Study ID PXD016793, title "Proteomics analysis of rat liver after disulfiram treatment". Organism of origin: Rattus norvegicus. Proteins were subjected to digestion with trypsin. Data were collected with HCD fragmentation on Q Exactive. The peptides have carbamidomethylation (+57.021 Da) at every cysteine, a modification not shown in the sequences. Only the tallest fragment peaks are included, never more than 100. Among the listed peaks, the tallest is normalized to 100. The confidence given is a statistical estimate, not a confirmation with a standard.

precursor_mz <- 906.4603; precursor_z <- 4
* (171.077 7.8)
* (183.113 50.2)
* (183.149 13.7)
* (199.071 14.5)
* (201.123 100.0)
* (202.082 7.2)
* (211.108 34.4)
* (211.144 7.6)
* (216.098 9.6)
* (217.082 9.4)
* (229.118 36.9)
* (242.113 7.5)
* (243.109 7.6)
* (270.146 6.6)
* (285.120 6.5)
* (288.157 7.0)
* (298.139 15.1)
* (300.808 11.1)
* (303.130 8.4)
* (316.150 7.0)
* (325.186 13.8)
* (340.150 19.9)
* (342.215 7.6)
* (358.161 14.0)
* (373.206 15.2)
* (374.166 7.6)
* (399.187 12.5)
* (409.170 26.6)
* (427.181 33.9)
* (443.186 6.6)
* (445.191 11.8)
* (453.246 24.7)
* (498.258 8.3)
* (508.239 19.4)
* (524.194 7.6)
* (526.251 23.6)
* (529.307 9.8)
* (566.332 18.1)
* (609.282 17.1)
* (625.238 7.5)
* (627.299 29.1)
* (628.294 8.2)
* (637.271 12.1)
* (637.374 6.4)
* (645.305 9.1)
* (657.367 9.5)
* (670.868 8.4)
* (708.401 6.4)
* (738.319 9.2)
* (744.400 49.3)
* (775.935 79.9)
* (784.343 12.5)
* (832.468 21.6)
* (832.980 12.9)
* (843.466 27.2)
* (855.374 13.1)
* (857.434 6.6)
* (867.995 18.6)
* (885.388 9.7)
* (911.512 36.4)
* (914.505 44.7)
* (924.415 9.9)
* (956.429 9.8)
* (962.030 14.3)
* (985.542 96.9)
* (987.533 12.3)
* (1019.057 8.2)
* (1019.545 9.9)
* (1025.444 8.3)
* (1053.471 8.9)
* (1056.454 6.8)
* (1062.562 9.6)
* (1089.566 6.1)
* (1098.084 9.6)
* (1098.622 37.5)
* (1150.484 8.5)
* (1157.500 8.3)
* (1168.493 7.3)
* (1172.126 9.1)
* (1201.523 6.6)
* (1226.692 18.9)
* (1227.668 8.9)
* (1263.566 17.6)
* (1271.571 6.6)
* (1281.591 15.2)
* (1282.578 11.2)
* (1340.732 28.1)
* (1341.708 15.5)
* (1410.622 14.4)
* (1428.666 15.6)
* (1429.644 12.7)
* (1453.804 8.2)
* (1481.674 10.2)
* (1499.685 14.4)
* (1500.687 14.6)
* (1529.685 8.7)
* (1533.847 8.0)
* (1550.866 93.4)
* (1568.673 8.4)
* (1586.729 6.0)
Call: EVESVTPEHCIFASNTSALPINQIAAVSQRPEK
Probability: 99%
Alternative assignments: n/a
Modifications: only the fixed ones | Monoisotopic mass: 3621.8097 Da | Precursor mass error: +0.7 ppm | Matched intensity: 76% | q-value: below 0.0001 | Observed mass: 3621.812 Da | Order not shown by the fragments: E1-V2, V5-T6, P7-C10, P31-K33
Peak annotations:
373.206: y3
529.307: y4
657.367: y5
744.400: y6
843.466: y7
914.505: y8
985.542: y9
1098.622: y10
1226.692: y11
1340.732: y12
670.868: y12^2+
1453.804: y13
1550.866: y14
775.935: y14^2+
832.468: y15^2+
867.995: y16^2+
911.512: y17^2+
962.030: y18^2+
1019.057: y19^2+
1062.562: y20^2+
1098.084: y21^2+
229.118: b2
358.161: b3
445.191: b4
645.305: b6
1168.493: b10
1281.591: b11
1428.666: b12
1499.685: b13
1586.729: b14
1533.847: y14-NH3
1089.566: y21-NH3^2+
211.108: b2-H2O
340.150: b3-H2O
427.181: b4-H2O
526.251: b5-H2O
627.299: b6-H2O
1150.484: b10-H2O
1263.566: b11-H2O
1410.622: b12-H2O
1481.674: b13-H2O
201.123: a2
183.149: LP-CO internal
199.071: ES-H2O internal
202.082: SN internal
211.144: LP internal
216.098: NT internal
217.082: ES internal
243.109: NQ internal
270.146: SVT-H2O internal
285.120: SNT-H2O internal
288.157: SVT internal
298.139: VES-H2O internal
303.130: SNT internal
316.150: VES internal
325.186: PIN internal
374.166: ASNT internal
453.246: PINQ internal
524.194: PEHC internal
566.332: PINQI internal
637.271: PEHCI internal
784.343: PEHCIF internal
1500.687: b13 isotope